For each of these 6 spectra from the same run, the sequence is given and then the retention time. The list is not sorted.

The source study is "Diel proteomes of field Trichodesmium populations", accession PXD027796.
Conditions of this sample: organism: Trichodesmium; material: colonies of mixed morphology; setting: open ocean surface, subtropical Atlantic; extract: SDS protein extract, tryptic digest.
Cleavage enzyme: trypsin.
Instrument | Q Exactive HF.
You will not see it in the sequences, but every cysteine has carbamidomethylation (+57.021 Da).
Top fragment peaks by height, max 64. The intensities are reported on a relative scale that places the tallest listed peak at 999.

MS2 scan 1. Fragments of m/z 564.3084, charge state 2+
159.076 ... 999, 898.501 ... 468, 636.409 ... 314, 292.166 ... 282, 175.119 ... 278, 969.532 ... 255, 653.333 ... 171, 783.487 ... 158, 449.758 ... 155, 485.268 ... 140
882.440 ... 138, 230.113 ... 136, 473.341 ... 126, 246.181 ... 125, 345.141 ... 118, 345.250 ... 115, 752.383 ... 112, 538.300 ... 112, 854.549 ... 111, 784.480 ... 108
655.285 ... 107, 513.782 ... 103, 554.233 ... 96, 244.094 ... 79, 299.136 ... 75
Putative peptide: TGADFYKVVK
Chance of being right: 99%
Not ruled out: none
Fragment ions:
* 159.076 = b2
* 898.501 = y7
* 636.409 = y5
* 292.166 = internal YK
* 969.532 = y8
* 783.487 = y6
* 449.758 = y7^2
* 485.268 = y8^2
* 882.440 = b8
* 230.113 = b3
* 473.341 = y4
* 246.181 = y2
* 345.141 = b4
* 345.250 = y3
* 538.300 = internal FYKV
* 655.285 = b6
* 513.782 = y9^2
* 244.094 = internal GAD
tR = 84.5 min

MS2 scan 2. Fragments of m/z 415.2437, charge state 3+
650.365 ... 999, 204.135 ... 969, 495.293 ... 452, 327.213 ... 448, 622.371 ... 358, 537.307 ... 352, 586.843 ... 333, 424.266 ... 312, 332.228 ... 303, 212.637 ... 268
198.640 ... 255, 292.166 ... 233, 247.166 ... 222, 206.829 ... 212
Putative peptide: AVRPPEVYKGK
Chance of being right: 99%
Not ruled out: none
Fragment ions:
* 650.365 = b6
* 204.135 = y2
* 495.293 = y4
* 327.213 = b3
* 622.371 = a6
* 537.307 = y9^2
* 586.843 = y10^2
* 424.266 = b4
* 332.228 = y3
* 212.637 = b4^2
* 292.166 = internal YK
tR = 45.5 min

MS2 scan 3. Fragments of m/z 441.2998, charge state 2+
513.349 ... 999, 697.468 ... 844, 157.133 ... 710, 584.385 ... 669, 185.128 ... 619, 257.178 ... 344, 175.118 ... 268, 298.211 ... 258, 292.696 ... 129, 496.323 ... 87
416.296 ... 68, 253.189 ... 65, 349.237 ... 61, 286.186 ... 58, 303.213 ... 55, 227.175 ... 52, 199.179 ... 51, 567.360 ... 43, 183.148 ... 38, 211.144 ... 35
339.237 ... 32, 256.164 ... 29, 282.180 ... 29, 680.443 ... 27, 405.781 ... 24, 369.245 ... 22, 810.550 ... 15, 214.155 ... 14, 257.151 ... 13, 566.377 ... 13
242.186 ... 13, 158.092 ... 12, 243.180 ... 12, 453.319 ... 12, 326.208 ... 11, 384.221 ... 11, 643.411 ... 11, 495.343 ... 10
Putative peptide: ALLAPLKR
Chance of being right: 99%
Not ruled out: none
Fragment ions:
* 513.349 = y4
* 697.468 = y6
* 157.133 = a2
* 584.385 = y5
* 185.128 = b2
* 257.178 = y4^2
* 175.118 = y1
* 298.211 = b3
* 292.696 = y5^2
* 496.323 = y4-17
* 416.296 = y3
* 349.237 = y6^2
* 286.186 = y2-17
* 303.213 = y2
* 227.175 = internal LL
* 199.179 = internal LL-28
* 567.360 = y5-17
* 183.148 = internal PL-28
* 211.144 = internal PL
* 339.237 = internal PLK
* 282.180 = internal LAP
* 680.443 = y6-17
* 405.781 = y7^2
* 369.245 = b4
* 810.550 = y7
* 242.186 = internal LK
* 158.092 = y1-17
tR = 75.9 min

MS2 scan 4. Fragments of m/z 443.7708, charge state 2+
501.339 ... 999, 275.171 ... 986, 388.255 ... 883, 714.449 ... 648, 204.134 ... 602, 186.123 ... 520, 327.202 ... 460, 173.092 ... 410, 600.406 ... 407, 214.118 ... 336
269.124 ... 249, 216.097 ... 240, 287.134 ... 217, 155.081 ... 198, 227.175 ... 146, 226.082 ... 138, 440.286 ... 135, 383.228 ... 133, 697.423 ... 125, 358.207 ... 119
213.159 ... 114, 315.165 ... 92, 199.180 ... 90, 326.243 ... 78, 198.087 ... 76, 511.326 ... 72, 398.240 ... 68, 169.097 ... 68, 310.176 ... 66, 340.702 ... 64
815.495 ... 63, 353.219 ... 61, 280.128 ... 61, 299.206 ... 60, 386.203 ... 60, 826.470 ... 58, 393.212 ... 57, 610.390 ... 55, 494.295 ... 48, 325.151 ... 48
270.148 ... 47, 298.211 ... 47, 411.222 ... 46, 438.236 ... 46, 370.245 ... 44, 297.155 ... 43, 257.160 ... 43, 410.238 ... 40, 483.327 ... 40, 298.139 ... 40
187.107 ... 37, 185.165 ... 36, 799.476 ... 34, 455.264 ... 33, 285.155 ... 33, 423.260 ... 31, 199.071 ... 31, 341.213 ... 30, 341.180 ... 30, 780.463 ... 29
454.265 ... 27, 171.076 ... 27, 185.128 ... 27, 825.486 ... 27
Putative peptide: ATNVLLAGK
Chance of being right: 99%
Not ruled out: none
Fragment ions:
* 501.339 = y5
* 275.171 = y3
* 388.255 = y4
* 714.449 = y7
* 204.134 = y2
* 186.123 = y2-18
* 327.202 = internal NVL
* 173.092 = b2
* 600.406 = y6
* 214.118 = internal NV
* 269.124 = b3-18
* 216.097 = internal TN
* 287.134 = b3
* 155.081 = b2-18
* 227.175 = internal LL
* 440.286 = internal NVLL
* 697.423 = y7-17
* 358.207 = a4
* 213.159 = internal VL
* 315.165 = internal TNV
* 199.180 = internal LL-28
* 326.243 = internal VLL
* 198.087 = internal TN-18
* 815.495 = y8
* 386.203 = b4
* 298.211 = internal LLA
* 370.245 = y4-18
* 297.155 = internal TNV-18
* 257.160 = y3-18
* 187.107 = y2-17
* 185.165 = internal VL-28
* 185.128 = internal LA
tR = 69.4 min

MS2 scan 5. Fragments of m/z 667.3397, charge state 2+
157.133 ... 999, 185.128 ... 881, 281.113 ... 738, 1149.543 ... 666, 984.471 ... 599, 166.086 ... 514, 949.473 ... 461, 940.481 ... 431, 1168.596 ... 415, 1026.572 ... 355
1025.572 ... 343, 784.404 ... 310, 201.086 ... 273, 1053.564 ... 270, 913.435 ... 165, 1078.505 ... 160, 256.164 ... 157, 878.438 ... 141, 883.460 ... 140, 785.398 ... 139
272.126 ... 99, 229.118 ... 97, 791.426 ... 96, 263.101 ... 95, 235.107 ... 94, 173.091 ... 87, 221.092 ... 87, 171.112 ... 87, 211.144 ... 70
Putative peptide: ALAEAAREAGLDF
Chance of being right: 99%
Not ruled out: none
Fragment ions:
* 157.133 = a2
* 185.128 = b2
* 281.113 = y2
* 1149.543 = y11
* 166.086 = y1
* 949.473 = y9
* 940.481 = b10
* 1168.596 = b12
* 1026.572 = a11 M+1
* 1025.572 = a11
* 201.086 = internal AE
* 1053.564 = b11
* 1078.505 = y10
* 256.164 = b3
* 878.438 = y8
* 883.460 = b9
* 272.126 = internal AEA
* 229.118 = internal LD
* 263.101 = y2-18
* 173.091 = internal AE-28
* 171.112 = internal GL
tR = 147.3 min

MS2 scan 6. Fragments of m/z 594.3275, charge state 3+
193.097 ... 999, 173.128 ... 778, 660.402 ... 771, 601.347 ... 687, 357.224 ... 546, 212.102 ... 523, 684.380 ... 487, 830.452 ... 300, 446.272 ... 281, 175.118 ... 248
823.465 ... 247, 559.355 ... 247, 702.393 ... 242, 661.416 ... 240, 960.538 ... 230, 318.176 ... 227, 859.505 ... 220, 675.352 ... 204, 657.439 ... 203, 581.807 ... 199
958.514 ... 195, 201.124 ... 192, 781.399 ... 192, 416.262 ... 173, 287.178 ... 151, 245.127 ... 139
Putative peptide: TVRPFTQQYTLKNGK
Chance of being right: 99%
Not ruled out: none
Fragment ions:
* 173.128 = a2
* 660.402 = y6
* 601.347 = b5
* 357.224 = b3
* 684.380 = b6-18
* 830.452 = b7
* 446.272 = y4
* 823.465 = y7
* 559.355 = y5
* 702.393 = b6
* 318.176 = y3
* 958.514 = b8
* 201.124 = b2
* 245.127 = internal PF
tR = 76.3 min